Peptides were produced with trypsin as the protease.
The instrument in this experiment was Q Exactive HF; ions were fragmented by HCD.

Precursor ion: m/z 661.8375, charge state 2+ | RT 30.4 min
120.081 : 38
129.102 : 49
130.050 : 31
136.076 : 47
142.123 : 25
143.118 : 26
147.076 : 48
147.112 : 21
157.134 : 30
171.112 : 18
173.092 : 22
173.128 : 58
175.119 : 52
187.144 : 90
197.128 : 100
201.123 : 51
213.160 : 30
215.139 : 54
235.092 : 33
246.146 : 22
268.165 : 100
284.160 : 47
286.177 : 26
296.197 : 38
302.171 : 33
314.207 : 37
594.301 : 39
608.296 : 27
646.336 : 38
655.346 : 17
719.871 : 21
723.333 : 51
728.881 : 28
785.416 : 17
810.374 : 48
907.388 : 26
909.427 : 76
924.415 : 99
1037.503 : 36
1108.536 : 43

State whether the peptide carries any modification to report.
No.

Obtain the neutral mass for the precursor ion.
Neutral mass: 1321.660 Da; formula: (m/z − 1.00728) × 2.

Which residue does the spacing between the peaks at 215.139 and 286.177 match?
The gap amounts to 71.038; the matching residue is alanine (A) at residue mass 71.037.

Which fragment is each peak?
ion	m/z
b(2)-H2O+	197.128
b(3)-H2O+	268.165
y(8)+	924.415
a(2)+	187.144
b(2)+	215.139
y(1)+	175.119
y(6)+	723.333
y(7)+	810.374
y(10)+	1108.536
y(5)+	594.301
immonium F	120.081
y(9)+	1037.503
b(3)+	286.177
y(8)-NH3+	907.388
internal TA	173.092

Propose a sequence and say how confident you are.
1. ITALNSESNFAR [0.99]

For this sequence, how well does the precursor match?
theoretical_mz=661.8386; error=-1.6 ppm.

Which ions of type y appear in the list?
y1, y5, y6, y7, y8, y9 and y10.